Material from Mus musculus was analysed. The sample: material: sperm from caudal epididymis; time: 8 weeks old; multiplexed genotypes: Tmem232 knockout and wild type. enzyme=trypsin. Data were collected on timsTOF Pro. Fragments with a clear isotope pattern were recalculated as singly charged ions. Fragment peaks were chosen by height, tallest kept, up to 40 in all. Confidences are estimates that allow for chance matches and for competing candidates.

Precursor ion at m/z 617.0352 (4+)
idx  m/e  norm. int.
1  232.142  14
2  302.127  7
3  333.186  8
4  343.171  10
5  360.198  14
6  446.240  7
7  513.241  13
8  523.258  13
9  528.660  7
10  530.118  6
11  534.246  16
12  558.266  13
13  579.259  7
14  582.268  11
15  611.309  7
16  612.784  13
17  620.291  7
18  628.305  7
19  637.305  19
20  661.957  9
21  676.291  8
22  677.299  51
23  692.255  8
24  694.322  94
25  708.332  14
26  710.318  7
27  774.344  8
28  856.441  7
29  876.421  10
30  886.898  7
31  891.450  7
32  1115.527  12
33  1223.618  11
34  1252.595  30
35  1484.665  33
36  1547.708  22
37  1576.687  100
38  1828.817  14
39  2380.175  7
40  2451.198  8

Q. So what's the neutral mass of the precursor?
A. Using (m/z − 1.00728) × 4, the mass is 2464.112 Da.

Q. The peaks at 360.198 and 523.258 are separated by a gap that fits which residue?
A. Taking the difference yields 163.060, in agreement with tyrosine (Y), residue mass 163.063.

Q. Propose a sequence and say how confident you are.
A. PLRYYYVC[Carbamidomethyl]HYC[Carbamidomethyl]PVGNYQGR
Confidence: secure
Also possible: none in contention

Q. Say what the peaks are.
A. 232.142 y2, 343.171 y3-NH3, 360.198 y3, 523.258 y4, 558.266 b8^2, 612.784 prec-NH3^4, 620.291 y5-NH3, 637.305 y5, 677.299 y6-NH3, 694.322 y6, 708.332 b10^2, 856.441 b6, 886.898 y14^2, 1115.527 b8, 1252.595 b9, 1828.817 b14

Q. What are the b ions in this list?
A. b6, b8, b9, b10 and b14.

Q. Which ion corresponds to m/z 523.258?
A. The annotation at m/z 523.258 is y4, which stands for the last 4 residues (YQGR), charge 1+.

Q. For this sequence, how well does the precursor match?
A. The error is -3.6 ppm, given a calculated m/z of 617.0374.